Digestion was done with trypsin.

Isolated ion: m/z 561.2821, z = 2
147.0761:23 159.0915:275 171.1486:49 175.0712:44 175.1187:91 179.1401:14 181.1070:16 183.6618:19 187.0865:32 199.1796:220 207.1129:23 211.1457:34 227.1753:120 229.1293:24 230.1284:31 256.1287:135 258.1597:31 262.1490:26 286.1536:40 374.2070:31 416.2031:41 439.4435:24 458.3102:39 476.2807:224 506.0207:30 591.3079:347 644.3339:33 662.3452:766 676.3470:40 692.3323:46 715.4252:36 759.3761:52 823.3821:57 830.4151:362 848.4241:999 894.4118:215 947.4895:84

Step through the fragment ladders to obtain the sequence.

Charge 2+ and m/z 561.2821 put the neutral mass of the precursor at 1120.550 Da.

Series: y; read from: C-terminus; start: water plus a proton (19.018):
y1 175.1187: +156.1009 = R
y2 262.1490: +87.0303 = S
y4 476.2807: +214.1317 = a mass that would fit L/I + T
y5 591.3079: +115.0272 = D
y6 662.3452: +71.0373 = A
y7 848.4241: +186.0789 = W
y8 947.4895: +99.0654 = V
Mass difference, last y ion to MH+: 174.07 = possibly S + S

Putting the steps together: {174.07}VWAD{214.1317}SR. This is not a full sequence.

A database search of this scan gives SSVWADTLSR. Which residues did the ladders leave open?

174.07: SS, 174.064 by calculation
214.1317: TL, 214.132 by calculation
Whole peptide: calculated 1120.551 Da, measured 1120.550.

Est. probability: 0.99
Fragment matches: y1 175.12, y2 262.15, y4 476.28, y5 591.31, y6 662.35, y7 848.42, y8 947.49, b2 175.07, y6-H2O 644.33, y7-H2O 830.42, y7-NH3²⁺ 416.20, b3-H2O 256.13, a2 147.08, internal VW-CO 258.16, internal VW 286.15, immonium W 159.09